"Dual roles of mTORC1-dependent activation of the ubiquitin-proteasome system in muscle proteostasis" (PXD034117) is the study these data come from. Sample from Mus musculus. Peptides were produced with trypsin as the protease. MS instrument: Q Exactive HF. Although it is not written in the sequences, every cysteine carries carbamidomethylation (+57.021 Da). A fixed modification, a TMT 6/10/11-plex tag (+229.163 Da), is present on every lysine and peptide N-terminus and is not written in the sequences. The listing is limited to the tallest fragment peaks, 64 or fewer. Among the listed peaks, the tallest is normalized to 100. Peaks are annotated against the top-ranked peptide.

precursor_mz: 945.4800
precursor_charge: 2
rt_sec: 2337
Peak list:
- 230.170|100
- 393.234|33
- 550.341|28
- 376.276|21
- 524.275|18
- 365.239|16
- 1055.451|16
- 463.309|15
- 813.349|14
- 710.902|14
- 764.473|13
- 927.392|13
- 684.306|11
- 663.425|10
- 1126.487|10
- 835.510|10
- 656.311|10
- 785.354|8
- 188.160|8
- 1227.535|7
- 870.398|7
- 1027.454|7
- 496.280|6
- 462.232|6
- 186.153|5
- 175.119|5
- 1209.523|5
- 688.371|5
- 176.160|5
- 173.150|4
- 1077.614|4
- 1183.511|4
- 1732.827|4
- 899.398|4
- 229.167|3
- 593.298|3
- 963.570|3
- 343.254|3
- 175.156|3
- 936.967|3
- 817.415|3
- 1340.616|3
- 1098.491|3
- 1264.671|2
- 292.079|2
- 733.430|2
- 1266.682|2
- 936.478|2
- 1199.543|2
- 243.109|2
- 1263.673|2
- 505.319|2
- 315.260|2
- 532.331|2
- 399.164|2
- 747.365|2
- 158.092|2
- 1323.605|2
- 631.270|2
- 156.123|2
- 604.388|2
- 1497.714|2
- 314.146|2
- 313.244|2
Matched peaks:
230.170 → tag ion
243.109 → internal NQ
292.079 → internal MC
314.146 → internal NQA
365.239 → a1
376.276 → y1
393.234 → b1
463.309 → y2
496.280 → a2
524.275 → b2
532.331 → y3-H2O
550.341 → y3
656.311 → a3
663.425 → y4
684.306 → b3
764.473 → y5
785.354 → a4
813.349 → b4
835.510 → y6
899.398 → a5
927.392 → b5
936.478 → parent-H2O^2+
936.967 → parent-NH3^2+
963.570 → y7
1027.454 → a6
1055.451 → b6
1077.614 → y8
1098.491 → a7
1126.487 → b7
1199.543 → a8
1209.523 → b8-H2O
1227.535 → b8
1323.605 → b9-NH3
1340.616 → b9
1497.714 → y11
Candidates:
* YMCENQATISSK: 99%
Modifications: only the fixed ones
Calculated monoisotopic mass: 1888.9429 Da
Precursor mass error: +1.4 ppm
Cleavages seen: 11 of 11
Organism: Mus musculus
Order taken from the database: none